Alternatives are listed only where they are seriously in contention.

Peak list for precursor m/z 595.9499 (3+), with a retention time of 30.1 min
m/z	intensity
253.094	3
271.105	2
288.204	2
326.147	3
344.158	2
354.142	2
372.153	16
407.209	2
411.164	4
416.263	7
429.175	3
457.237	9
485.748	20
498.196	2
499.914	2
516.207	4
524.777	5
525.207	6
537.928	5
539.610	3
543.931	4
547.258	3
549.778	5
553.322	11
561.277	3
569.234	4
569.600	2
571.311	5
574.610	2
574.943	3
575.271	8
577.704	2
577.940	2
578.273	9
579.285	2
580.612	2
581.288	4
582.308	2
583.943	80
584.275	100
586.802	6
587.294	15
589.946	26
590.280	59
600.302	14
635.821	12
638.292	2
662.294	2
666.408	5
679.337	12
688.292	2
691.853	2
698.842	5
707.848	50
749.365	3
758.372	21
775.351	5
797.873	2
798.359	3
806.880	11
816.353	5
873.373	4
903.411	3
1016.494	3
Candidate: (+27.99)-QNTGSATQGPAYHGVNR (0.90)
Formula: C73H112N26O27
Explained intensity: 39%
Source protein: AT-rich interactive domain-containing protein 1A (Arid1a, A2BH40)
Measured neutral mass: 1784.828 Da
Residues whose order the peaks leave open: P10-Y12, H13-R17
Labelled peaks:
253.094,b2-H2O
271.105,b2
344.158,a3
354.142,b3-H2O
372.153,b3
411.164,b4-H2O
429.175,b4
457.237,y8(2+)
485.748,y9(2+)
498.196,b5-H2O
516.207,b5
543.931,y16(3+)
549.778,y10(2+)
569.234,b6-H2O
582.308,y5
589.946,p-H2O(3+)
600.302,y11(2+)
635.821,y12(2+)
662.294,b13-H2O(2+)
679.337,y13(2+)
688.292,b7
698.842,y14-H2O(2+)
707.848,y14(2+)
749.365,y15-H2O(2+)
758.372,y15(2+)
806.880,y16-NH3(2+)
816.353,b8
873.373,b9

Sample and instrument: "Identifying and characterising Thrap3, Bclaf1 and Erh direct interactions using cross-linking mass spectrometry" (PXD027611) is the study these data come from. The specimen is from Mus musculus. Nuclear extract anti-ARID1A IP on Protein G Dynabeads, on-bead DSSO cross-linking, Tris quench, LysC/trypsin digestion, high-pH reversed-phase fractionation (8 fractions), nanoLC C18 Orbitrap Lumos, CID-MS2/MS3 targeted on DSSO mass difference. Experimental condition: strain: mouse embryonic stem cells; material: nuclear extract; treatment: DSSO cross-linking; extract: anti-ARID1A immunoprecipitation, high-pH reversed-phase fractionated. Digest: trypsin. MS instrument: Orbitrap Fusion Lumos | fragmentation: CID.